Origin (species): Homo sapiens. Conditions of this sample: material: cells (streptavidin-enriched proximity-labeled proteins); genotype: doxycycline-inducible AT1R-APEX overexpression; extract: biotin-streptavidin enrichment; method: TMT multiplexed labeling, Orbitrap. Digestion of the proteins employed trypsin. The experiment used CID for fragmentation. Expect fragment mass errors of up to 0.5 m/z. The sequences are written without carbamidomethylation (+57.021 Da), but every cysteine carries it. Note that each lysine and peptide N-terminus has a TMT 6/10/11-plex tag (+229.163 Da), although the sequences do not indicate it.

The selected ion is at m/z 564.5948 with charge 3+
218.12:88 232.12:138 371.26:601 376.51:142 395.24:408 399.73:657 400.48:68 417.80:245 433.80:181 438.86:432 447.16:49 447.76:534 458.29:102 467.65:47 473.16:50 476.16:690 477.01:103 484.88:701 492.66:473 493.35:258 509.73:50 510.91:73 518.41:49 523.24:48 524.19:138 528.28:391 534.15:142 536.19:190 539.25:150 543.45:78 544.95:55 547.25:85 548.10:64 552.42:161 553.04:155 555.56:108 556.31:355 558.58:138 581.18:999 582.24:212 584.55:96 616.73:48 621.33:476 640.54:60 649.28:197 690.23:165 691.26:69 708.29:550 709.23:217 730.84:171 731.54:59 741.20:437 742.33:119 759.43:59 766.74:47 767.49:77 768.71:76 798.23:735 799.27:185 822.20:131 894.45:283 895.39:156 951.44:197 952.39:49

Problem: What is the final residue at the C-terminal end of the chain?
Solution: Arginine (R)

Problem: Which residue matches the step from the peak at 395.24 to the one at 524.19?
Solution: The separation is 128.95, consistent with glutamate (E) at residue mass 129.04.

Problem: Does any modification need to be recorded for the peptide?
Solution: Negative.

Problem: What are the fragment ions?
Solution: y2 (232.12), y3 (395.24), y4 (524.19), y5 (581.18), y6 (741.20), y6^2 (371.26), y7 (798.23), y7^2 (399.73), y8^2 (492.66), y9^2 (536.19), b2 (458.29), b3 (621.33), b4 (708.29), b5 (894.45), b6 (951.44), b6^2 (476.16), b7^2 (556.31), b9^2 (649.28), b10^2 (730.84), b11^2 (759.43), b4-H2O (690.23), b7-H2O^2 (547.25), parent-H2O^3 (558.58), y5 isotope (582.24), b4-H2O isotope (691.26), b4 isotope (709.23), y6 isotope (742.33), y7 isotope (799.27), b5 isotope (895.39), b6 isotope (952.39)

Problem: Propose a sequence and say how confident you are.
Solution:
1. EVYSWGCGEYGR, secure, 99%

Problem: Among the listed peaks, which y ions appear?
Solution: y2, y3, y4, y5, y6, y7, y8 and y9.

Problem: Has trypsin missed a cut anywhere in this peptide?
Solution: No.